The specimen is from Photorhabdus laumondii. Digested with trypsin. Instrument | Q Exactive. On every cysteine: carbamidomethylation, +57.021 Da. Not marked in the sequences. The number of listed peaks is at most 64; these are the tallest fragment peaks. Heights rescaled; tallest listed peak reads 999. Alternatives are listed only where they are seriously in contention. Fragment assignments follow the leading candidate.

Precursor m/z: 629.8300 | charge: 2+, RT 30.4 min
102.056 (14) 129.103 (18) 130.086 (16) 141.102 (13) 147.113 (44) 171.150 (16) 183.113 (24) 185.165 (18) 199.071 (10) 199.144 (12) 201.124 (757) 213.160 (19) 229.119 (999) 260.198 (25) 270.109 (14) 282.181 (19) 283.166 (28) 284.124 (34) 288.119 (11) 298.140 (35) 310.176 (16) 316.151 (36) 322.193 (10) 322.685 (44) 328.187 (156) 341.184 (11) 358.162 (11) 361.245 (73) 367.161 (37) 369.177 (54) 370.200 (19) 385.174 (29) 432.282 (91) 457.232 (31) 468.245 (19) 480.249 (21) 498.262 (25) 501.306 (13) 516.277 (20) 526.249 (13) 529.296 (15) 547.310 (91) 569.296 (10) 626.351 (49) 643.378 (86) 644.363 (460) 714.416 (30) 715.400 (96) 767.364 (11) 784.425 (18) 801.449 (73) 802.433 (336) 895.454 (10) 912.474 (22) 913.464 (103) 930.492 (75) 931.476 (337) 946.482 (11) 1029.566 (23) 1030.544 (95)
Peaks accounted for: y1 +K at 147.113; y2 +L at 260.198; y3 +T at 361.245; y4 +A at 432.282; y5 +N(deam) at 547.310; y6 +P at 644.363; y6^2 at 322.685; y7 +A at 715.400; y8 +S at 802.433; y9 +E at 931.476; y10 +V at 1030.544; b2 +DL at 229.119; b3 +V at 328.187; b4 +E at 457.232; y1-18 at 129.103; y1-17 at 130.086; y5-18 at 529.296; y6-18 at 626.351; y8-18 at 784.425; y9-18 at 913.464; b3-18 at 310.176; b5-18 at 526.249; a2 at 201.124; internal-LV-28 at 185.165; internal-LV at 213.160; internal-ESA-18 at 270.109; internal-APN(deam) at 284.124; internal-ESA at 288.119; internal-VES-18 at 298.140; internal-VES at 316.151; internal-ESAP at 385.174; internal-PN(deam)ATL at 498.262; imm E at 102.056
Possible sequences:
* DLVESAPN(deam)ATLK	0.99
Mods: deamidation on N8; Chemical formula: C54H91N13O21; Precursor mass error: +0.2 ppm; Backbone bonds with an ion: 10 of 11; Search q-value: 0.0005; Protein match: Large ribosomal subunit protein bL12 (rplL, Q7N9A5); Residues: 87-98; Species: Photorhabdus laumondii; Order not fixed by the main ion series: D1-L2